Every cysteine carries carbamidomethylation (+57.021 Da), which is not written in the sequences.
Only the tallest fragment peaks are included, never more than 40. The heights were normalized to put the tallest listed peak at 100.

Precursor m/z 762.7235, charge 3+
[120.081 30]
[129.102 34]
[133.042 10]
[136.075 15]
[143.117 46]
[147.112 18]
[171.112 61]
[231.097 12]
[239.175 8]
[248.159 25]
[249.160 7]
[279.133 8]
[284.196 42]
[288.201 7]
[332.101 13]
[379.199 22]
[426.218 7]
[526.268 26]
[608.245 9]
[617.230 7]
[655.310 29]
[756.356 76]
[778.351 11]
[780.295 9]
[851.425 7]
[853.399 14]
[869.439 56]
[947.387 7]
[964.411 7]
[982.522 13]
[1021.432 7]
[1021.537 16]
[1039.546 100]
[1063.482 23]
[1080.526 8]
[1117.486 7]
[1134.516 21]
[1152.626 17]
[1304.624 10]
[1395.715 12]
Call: AVIYGNCIGDAIGLLTEFMTK (99%)
Modified residues: only the fixed ones; Chemical formula: C102H164N24O31S2; Calculated monoisotopic mass: 2285.1436 Da; Error: +2.2 ppm; Explained intensity: 89%; Backbone bonds with an ion: 15 of 20; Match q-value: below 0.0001; Precursor neutral mass: 2285.149 Da; Order not shown by the fragments: A1-V2, Y4-C7, G9-D10
Fragment annotation: 120.081 [imm(F)] | 129.102 [y1-H2O] | 133.042 [imm(C(cam))] | 136.075 [imm(Y)] | 143.117 [a2] | 147.112 [y1] | 171.112 [b2] | 231.097 [int. TE] | 248.159 [y2] | 284.196 [b3] | 332.101 [int. GNC] | 379.199 [y3] | 426.218 [y7-H2O^2] | 526.268 [y4] | 655.310 [y5] | 756.356 [y6] | 778.351 [b7] | 851.425 [y7-H2O] | 869.439 [y7] | 982.522 [y8] | 1021.537 [y9-H2O] | 1039.546 [y9] | 1063.482 [b10] | 1117.486 [b11-NH3] | 1134.516 [b11] | 1152.626 [y10] | 1304.624 [b13] | 1395.715 [y13]

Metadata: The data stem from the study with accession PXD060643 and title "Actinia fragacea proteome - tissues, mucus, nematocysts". The sample was obtained from Actinia fragacea. Experimental condition: material: nematocysts; extract: SDT buffer protein extract, trypsin digest. Cleavage enzyme: trypsin. Measurements were performed with Q Exactive HF as the instrument.